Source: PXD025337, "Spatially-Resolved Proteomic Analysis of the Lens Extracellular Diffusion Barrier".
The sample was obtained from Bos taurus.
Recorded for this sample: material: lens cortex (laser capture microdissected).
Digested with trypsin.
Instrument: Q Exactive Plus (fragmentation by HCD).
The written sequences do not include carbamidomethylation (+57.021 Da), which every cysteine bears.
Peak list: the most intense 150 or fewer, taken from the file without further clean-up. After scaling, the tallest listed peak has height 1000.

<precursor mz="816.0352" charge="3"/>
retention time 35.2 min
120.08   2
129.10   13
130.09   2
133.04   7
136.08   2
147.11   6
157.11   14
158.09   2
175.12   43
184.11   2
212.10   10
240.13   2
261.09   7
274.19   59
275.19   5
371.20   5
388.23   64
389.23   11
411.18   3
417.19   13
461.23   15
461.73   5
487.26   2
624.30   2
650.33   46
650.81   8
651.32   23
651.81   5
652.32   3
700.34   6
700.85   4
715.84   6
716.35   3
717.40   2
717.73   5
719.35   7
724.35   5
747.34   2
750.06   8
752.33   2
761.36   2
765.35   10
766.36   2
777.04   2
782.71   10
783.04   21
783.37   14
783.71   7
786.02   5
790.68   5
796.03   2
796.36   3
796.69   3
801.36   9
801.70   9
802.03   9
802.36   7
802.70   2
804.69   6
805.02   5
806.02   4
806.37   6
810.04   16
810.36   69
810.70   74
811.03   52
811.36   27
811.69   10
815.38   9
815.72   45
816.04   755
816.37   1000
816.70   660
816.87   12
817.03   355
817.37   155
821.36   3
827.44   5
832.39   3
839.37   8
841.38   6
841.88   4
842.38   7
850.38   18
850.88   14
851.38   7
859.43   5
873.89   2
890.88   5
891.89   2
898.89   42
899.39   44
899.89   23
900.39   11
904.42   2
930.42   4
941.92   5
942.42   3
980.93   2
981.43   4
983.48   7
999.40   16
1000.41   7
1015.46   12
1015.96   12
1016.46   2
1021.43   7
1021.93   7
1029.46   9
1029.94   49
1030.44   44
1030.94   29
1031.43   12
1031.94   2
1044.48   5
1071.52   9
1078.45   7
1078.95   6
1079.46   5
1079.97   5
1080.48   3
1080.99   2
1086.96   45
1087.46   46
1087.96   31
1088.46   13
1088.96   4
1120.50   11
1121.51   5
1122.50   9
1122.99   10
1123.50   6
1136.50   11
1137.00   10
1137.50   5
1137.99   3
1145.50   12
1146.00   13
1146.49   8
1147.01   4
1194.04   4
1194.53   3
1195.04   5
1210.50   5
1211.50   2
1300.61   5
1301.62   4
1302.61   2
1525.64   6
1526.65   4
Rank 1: RMEFTSSCPNVSERN[+0.9840]FDNVR - 0.99
Elemental formula: C100H156N32O36S2
Explained intensity: 86%
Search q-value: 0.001
Protein's organism: Bos taurus
Neutral mass: 2445.084 Da
Residues whose order the peaks leave open: M2-E3, T5-S6, P9-N10, V11-E13, F16-D17
Peaks accounted for:
* 120.08 = imm F
* 133.04 = imm C(cam)
* 157.11 = y1-18
* 158.09 = y1-17
* 175.12 = y1
* 184.11 = int(PN-28)
* 212.10 = int(PN)
* 261.09 = int(ME)
* 274.19 = y2
* 275.19 = y2 iso1
* 371.20 = y3-17
* 388.23 = y3
* 389.23 = y3 iso1
* 411.18 = b7-18^2
* 417.19 = b3
* 461.23 = y7^2
* 461.73 = y7^2 iso1
* 650.33 = y5
* 715.84 = y12-17^2
* 724.35 = y12^2
* 747.34 = y6-18
* 752.33 = b6
* 765.35 = y6
* 766.36 = y6 iso1
* 810.04 = p-18^3
* 810.36 = p-17^3
* 810.70 = p-17^3 iso1
* 811.03 = p-17^3 iso2
* 811.36 = p-17^3 iso3
* 816.04 = p^3
* 816.37 = p^3 iso1
* 816.70 = p^3 iso2
* 817.03 = p^3 iso3
* 821.36 = b7-18
* 839.37 = b7
* 841.38 = b14^2
* 841.88 = b14^2 iso1
* 842.38 = b14^2 iso2
* 898.89 = b15^2
* 899.39 = b15^2 iso1
* 899.89 = b15^2 iso2
* 900.39 = b15^2 iso3
* 904.42 = y7-17
* 941.92 = y16^2
* 942.42 = y16^2 iso1
* 999.40 = b8
* 1000.41 = b8 iso1
* 1015.46 = y17^2
* 1015.96 = y17^2 iso1
* 1016.46 = y17^2 iso2
* 1021.43 = b17-17^2
* 1021.93 = b17-17^2 iso1
* 1029.94 = b17^2
* 1030.44 = b17^2 iso1
* 1030.94 = b17^2 iso2
* 1031.43 = b17^2 iso3
* 1078.45 = b9-18
* 1079.46 = b9-18 iso1
* 1086.96 = b18^2
* 1087.46 = b18^2 iso1
* 1087.96 = b18^2 iso2
* 1088.46 = b18^2 iso3
* 1120.50 = y9-17
* 1121.51 = y9-17 iso1
* 1136.50 = b19^2
* 1137.00 = b19^2 iso1
* 1137.50 = b19^2 iso2
* 1145.50 = y19^2
* 1146.00 = y19^2 iso1
* 1210.50 = b10
* 1211.50 = b10 iso1
* 1525.64 = b13
* 1526.65 = b13 iso1